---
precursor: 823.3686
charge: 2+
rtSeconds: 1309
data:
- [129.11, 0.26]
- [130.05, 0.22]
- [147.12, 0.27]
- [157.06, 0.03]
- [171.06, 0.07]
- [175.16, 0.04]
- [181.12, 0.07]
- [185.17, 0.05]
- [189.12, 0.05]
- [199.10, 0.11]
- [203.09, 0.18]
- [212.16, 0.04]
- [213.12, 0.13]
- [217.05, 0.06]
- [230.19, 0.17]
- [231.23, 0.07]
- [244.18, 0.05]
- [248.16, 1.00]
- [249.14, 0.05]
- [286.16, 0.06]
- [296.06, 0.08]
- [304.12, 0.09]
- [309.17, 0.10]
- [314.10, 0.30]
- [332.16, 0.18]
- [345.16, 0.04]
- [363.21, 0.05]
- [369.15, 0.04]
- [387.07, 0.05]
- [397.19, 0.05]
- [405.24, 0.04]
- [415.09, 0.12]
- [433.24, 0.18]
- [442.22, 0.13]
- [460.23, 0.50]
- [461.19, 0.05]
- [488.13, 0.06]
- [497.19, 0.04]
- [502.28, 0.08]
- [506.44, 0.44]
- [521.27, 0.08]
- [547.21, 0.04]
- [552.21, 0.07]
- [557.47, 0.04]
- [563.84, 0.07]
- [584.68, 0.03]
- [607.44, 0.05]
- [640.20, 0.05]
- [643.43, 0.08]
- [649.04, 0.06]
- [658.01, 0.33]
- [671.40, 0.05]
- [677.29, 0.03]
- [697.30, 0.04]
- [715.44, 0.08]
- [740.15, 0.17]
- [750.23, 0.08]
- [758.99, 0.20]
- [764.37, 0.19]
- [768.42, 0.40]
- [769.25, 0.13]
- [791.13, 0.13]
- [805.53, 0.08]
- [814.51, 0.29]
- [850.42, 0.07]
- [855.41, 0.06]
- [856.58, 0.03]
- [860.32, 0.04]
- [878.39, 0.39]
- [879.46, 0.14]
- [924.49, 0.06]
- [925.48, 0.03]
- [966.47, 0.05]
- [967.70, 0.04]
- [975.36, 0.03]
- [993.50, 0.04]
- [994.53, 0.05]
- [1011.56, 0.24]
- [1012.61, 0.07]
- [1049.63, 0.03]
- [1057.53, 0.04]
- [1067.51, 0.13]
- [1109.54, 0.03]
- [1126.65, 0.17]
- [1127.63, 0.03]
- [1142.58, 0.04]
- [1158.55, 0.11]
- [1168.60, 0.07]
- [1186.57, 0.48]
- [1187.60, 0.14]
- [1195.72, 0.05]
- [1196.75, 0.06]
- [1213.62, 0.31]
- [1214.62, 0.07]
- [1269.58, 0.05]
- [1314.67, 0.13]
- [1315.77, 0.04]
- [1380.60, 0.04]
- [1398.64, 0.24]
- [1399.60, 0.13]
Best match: (ac)-SSDTSDSRPPNPDTK [very strong]
PTMs: acetylation on the N-terminus; Mass error: -0.0 ppm; Bond coverage: 13 of 14; Protein match: Catalase-peroxidase 2 (katG2, A0QXX7); Taxon: Mycolicibacterium smegmatis; Measured neutral mass: 1644.723 Da
Explained peaks: 147.12 -> y(1) | 248.16 -> y(2) | 363.21 -> y(3) | 460.23 -> y(4) | 671.40 -> y(6) | 768.42 -> y(7) | 924.49 -> y(8) | 1011.56 -> y(9) | 506.44 -> y(9) 2+ | 1126.65 -> y(10) | 563.84 -> y(10) 2+ | 1213.62 -> y(11) | 1314.67 -> y(12) | 658.01 -> y(12) 2+ | 715.44 -> y(13) 2+ | 758.99 -> y(14) 2+ | 130.05 -> b(1) | 217.05 -> b(2) | 332.16 -> b(3) | 433.24 -> b(4) | 878.39 -> b(8) | 975.36 -> b(9) | 1186.57 -> b(11) | 1398.64 -> b(13) | 129.11 -> y(1)-H2O | 230.19 -> y(2)-H2O | 345.16 -> y(3)-H2O | 442.22 -> y(4)-H2O | 993.50 -> y(9)-H2O | 994.53 -> y(9)-NH3 | 1109.54 -> y(10)-NH3 | 199.10 -> b(2)-H2O | 314.10 -> b(3)-H2O | 415.09 -> b(4)-H2O | 502.28 -> b(5)-H2O | 860.32 -> b(8)-H2O | 1168.60 -> b(11)-H2O | 1380.60 -> b(13)-H2O | 189.12 -> a(2) | 304.12 -> a(3) | 405.24 -> a(4) | 850.42 -> a(8) | 1158.55 -> a(11) | 814.51 -> prec-H2O 2+ | 461.19 -> y(4) M+1 | 769.25 -> y(7) M+1 | 879.46 -> b(8) M+1 | 925.48 -> y(8) M+1 | 1012.61 -> y(9) M+1 | 1127.63 -> y(10) M+1 | 1187.60 -> b(11) M+1 | 1214.62 -> y(11) M+1 | 1315.77 -> y(12) M+1 | 1399.60 -> b(13) M+1

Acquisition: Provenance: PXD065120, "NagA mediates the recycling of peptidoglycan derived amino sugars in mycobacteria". The sample comes from Mycolicibacterium smegmatis. Proteolysis was carried out with trypsin. Recorded on Orbitrap Fusion. Fragments were measured at unit resolution, so match them within 0.5 m/z.